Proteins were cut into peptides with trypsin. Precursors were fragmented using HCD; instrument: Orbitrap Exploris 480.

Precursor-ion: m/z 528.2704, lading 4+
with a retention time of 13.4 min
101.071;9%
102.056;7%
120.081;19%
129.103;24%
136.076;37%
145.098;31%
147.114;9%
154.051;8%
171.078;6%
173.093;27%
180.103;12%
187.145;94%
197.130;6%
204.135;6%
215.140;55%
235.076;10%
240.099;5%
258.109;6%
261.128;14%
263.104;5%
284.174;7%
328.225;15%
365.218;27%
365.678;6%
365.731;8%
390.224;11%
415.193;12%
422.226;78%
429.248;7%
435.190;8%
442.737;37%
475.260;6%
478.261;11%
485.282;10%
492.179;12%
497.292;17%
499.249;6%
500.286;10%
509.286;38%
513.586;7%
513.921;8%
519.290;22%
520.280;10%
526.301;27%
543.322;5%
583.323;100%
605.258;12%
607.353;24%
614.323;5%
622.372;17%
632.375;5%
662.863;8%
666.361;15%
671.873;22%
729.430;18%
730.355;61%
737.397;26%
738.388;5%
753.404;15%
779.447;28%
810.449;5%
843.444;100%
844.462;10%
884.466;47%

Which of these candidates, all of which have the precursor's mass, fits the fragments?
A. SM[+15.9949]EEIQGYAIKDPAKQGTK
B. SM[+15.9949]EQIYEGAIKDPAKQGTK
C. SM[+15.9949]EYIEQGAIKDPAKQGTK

SM[+15.9949]EQIYEGAIKDPAKQGTK, candidate B. The number of matched b and y ions is 7 for A, 12 for B and 8 for C.

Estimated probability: 99%
Explained peaks: 101.07 [imm. Q], 102.06 [imm. E], 129.10 [y1-H2O], 136.08 [imm. Y], 147.11 [y1], 171.08 [b2-CH4SO], 235.08 [b2], 365.22 [y7^2+], 492.18 [b4], 543.32 [y10^2+], 605.26 [b5], 607.35 [y12^2+], 632.38 [y6], 662.86 [y13-H2O^2+], 671.87 [y13^2+], 729.43 [y7], 753.40 [y14^2+], 844.46 [y8]